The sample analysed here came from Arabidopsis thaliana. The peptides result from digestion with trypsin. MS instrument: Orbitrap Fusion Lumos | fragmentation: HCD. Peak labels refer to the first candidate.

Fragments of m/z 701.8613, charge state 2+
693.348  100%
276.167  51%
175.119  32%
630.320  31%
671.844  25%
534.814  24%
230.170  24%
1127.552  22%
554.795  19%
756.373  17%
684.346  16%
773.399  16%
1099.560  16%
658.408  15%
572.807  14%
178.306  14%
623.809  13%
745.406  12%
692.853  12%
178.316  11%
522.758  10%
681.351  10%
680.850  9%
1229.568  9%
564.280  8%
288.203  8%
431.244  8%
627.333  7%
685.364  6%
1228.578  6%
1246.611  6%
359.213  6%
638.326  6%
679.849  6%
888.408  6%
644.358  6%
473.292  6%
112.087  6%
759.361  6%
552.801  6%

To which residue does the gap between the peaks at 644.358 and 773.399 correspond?
The step is 129.041; glutamate (E) has residue mass 129.043 and matches it.

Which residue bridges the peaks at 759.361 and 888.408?
Subtraction gives 129.047, which matches the residue mass of glutamate (E) (129.043).

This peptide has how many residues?
9 residues.

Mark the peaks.
112.087 R-NH3 immonium
175.119 y1
230.170 tag ion
276.167 y2
359.213 b1
522.758 y8²⁺
564.280 b7²⁺
627.333 b3-NH3
630.320 y5
644.358 b3
692.853 p-H2O²⁺
693.348 p-NH3²⁺
745.406 a4
756.373 b4-NH3
759.361 y6
773.399 b4
888.408 y7
1099.560 a7
1127.552 b7

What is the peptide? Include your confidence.
(tmt)-EREEPQETR
Confidence: secure

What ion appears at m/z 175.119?
m/z 175.119 corresponds to y1, i.e. the last residue (R), charge 1+.

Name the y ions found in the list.
y1, y2, y5, y6, y7 and y8.

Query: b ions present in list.
b1, b3, b4 and b7.